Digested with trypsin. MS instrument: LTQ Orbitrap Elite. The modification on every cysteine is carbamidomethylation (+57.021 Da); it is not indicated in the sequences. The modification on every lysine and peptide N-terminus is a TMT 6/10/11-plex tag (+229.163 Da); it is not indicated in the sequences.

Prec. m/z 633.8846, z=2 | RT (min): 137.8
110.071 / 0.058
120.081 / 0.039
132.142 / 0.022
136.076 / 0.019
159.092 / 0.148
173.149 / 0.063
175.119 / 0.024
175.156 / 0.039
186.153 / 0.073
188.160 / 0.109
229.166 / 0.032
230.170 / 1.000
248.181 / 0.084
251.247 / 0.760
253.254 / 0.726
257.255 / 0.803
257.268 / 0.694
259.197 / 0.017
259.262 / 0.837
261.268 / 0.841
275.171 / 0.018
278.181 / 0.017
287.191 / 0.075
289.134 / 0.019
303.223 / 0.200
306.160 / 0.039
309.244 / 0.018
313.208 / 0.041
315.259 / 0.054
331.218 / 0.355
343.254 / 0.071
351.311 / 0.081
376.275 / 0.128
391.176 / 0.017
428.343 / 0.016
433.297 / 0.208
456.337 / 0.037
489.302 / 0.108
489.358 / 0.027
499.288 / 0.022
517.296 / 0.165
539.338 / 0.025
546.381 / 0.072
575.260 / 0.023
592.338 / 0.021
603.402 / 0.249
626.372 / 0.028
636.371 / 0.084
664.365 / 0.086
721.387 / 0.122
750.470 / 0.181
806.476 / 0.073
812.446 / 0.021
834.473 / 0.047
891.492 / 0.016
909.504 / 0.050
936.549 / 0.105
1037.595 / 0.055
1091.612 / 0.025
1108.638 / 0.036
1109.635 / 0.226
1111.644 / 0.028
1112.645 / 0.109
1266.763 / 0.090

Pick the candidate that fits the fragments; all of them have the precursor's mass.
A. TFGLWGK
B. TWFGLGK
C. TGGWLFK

The peptide is TWFGLGK (B). Matched b and y ion counts: 6 for A, 12 for B and 4 for C.

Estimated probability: 0.99
Annotated peaks:
  230.170 cleaved tag
  331.218 b1
  603.402 y4
  433.297 y2
  303.223 a1
  750.470 y5
  517.296 b2
  159.092 imm(W)
  376.275 y1
  721.387 b4
  489.302 a2
  936.549 y6
  1266.763 p
  664.365 b3
  636.371 a3
  806.476 a5
  546.381 y3
  834.473 b5
  120.081 imm(F)
  499.288 b2-H2O
  391.176 int. WFG
  891.492 b6